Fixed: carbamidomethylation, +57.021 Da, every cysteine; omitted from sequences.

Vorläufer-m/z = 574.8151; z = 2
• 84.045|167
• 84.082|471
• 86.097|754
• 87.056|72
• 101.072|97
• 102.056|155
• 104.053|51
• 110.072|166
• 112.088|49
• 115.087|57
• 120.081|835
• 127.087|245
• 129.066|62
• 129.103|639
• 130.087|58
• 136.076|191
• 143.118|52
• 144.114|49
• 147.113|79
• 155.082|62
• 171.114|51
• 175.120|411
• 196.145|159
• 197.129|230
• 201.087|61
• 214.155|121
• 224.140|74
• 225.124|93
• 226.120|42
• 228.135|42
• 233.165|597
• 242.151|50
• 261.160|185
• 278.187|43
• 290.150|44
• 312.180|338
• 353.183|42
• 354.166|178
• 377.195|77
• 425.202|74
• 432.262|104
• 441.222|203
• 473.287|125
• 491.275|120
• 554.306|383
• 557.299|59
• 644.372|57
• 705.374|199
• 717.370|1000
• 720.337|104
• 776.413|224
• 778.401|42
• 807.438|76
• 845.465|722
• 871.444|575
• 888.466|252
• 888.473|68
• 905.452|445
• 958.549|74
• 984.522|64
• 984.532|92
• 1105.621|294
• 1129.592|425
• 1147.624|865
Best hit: FLK[+43.0058]YLEHR, probable, 85%; alternatively [+43.0058]-FLKYLEHR, unlikely, 5%
Positional isomers that this scan does not fully resolve.
Modifications: carbamylation on K3
Molecular formula: C54H81N15O13
Precursor mass error: +1.6 ppm
Intensity explained: 47%
Measured neutral mass: 1147.616 Da
Residues the ladder does not order: F1-L2
Peak assignments, taking the likeliest candidate:
ion	m/z
y5+	717.370
imm. F	120.081
imm. L/I	86.097
a2+	233.165
y6-NH3+	871.444
y1+	175.120
y4+	554.306
y2+	312.180
y6+	888.466
y3+	441.222
imm. Y	136.076
b2+	261.160
imm. E-H2O	84.045
imm. H	110.072
imm. E	102.056
b3+	432.262
y7-NH3+	984.522
imm. R-NH3	112.088

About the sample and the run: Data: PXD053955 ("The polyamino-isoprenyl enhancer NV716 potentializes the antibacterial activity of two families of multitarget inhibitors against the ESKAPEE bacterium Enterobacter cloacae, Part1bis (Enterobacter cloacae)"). The sample comes from Enterobacter cloacae. Conditions of this sample: strain: ATCC 23355; material: cell lysate; extract: streptavidin enrichment of click-labelled proteins. Digested with trypsin. For these measurements the instrument was Q Exactive Plus. Processing: isotope clusters collapsed and converted to charge 1; other peaks left as measured.